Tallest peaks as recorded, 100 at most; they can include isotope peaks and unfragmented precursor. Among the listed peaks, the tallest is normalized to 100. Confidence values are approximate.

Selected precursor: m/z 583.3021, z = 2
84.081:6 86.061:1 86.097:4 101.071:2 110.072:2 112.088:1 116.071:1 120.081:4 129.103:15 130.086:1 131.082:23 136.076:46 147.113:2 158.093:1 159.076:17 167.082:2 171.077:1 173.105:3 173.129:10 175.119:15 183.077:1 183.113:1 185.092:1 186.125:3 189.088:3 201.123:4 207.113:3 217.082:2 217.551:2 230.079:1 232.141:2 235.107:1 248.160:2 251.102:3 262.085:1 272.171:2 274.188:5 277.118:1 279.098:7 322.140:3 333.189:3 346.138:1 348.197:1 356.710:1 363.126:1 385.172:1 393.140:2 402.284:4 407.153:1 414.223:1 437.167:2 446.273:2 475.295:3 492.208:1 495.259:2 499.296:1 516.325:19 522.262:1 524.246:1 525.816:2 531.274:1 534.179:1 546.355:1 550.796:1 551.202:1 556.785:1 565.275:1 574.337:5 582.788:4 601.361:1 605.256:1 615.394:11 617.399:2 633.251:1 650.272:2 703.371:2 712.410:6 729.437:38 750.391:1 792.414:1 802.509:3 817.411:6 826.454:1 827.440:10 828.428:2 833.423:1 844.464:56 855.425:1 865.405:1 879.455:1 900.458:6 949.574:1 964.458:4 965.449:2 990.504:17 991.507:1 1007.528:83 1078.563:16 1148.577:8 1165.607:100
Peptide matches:
  SAYDNVNKVR [99%]
Modifications: none; Formula: C49H80N16O17; Calculated monoisotopic mass: 1164.5887 Da; Intensity explained: 62%; From protein: Mitogen-activated protein kinase 1 (MAPK1, P28482); Residues: 41-50; Taxon: Homo sapiens; Residues the ladder does not order: none
Explained peaks: 84.081 (imm. K-NH3); 112.088 (imm. R-NH3); 131.082 (a2); 136.076 (imm. Y); 158.093 (y1-NH3); 159.076 (b2); 175.119 (y1); 207.113 (internal AY-CO); 230.079 (internal DN); 235.107 (internal AY); 251.102 (internal YD-CO); 274.188 (y2); 279.098 (internal YD); 322.140 (b3); 356.710 (y6-NH3^2); 393.140 (internal YDN); 402.284 (y3); 414.223 (y7-NH3^2); 437.167 (b4); 492.208 (internal YDNV); 495.259 (y8-H2O^2); 499.296 (y4-NH3); 516.325 (y4); 531.274 (y9-NH3^2); 534.179 (b5-NH3); 615.394 (y5); 633.251 (b6-NH3); 650.272 (b6); 712.410 (y6-NH3); 729.437 (y6); 826.454 (y7-H2O); 827.440 (y7-NH3); 844.464 (y7); 990.504 (y8-NH3); 991.507 (y8-NH3+i); 1007.528 (y8); 1078.563 (y9)

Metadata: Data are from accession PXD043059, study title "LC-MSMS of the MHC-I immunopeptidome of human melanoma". Sampled organism(s): Homo sapiens. Sample conditions: extract: MHC class I immunoprecipitated peptides. Sample preparation did not include digestion with a protease. Acquired on orbitrap.